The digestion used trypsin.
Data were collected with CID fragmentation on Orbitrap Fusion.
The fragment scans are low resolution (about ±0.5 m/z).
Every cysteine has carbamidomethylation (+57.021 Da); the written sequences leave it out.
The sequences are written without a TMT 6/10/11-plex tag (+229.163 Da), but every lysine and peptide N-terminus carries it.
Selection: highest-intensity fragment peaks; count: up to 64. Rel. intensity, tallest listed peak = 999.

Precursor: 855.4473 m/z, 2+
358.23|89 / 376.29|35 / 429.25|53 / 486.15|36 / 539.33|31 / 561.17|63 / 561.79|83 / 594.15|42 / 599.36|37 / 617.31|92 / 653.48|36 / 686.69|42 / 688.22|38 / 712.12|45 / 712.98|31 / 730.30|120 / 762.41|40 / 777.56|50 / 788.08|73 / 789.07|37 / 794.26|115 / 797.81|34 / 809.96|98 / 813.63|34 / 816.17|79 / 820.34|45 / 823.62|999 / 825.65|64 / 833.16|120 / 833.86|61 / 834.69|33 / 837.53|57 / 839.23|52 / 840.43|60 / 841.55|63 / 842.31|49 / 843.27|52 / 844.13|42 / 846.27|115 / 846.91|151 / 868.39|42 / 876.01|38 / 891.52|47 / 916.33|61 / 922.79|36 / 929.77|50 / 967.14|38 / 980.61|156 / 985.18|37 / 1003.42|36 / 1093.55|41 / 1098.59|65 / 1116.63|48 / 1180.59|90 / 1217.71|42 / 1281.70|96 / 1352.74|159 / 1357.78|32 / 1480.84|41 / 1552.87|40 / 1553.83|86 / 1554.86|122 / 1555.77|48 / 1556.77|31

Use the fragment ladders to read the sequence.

Precursor record: m/z 855.4473 | charge 2+ | neutral mass 1708.880 Da.

Take water plus a proton (19.018) as the start and read the y series from the C-terminus:
y? 594.15: +575.13 = residues not identified by this step
y? 794.26: +200.11 = a gap that may be A + E, or L/I + S, or T + V (this step gives no order)
y? 980.61: +186.35 = W
y? 1093.55: +112.94 = L/I
y? 1180.59: +87.04 = S
y? 1281.70: +101.11 = T
y? 1352.74: +71.04 = A
Step from the last y ion to MH+: 357.15 = Q with the terminal +229.16

Start at 1.007 (a proton) and follow the b series from the N-terminus:
b1 358.23: +357.22 = Q with the terminal +229.16
b2 429.25: +71.02 = A
b4 617.31: +188.06 = a gap that may be G + M, or S + T (this step gives no order)
b5 730.30: +112.99 = L/I
b6 916.33: +186.03 = W
b7 1003.42: +87.09 = S
b8 1116.63: +113.21 = L/I
b9 1217.71: +101.08 = T
Remaining mass between the last b ion and MH+ - H2O: 474.17 = residues not identified by this step

These singly charged ions give only part of the sequence: QATSLWSLT[gap 474.17]. L is written for L/I.

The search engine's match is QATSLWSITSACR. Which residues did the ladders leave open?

474.17: SAC[Carbamidomethyl]R, 474.201 by calculation
Calculated mass 1708.877 Da; observed 1708.880 Da.

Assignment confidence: 0.99
Assigned peaks:
1352.74  y12
980.61  y8
730.30  b5
846.27  precursor-H2O²⁺
794.26  y7
1281.70  y11
617.31  b4
1180.59  y10
358.23  b1
1098.59  b8-H2O
916.33  b6
429.25  b2
1116.63  b8
1217.71  b9
594.15  y5
1093.55  y9
599.36  b4-H2O
1003.42  b7
1357.78  b11-H2O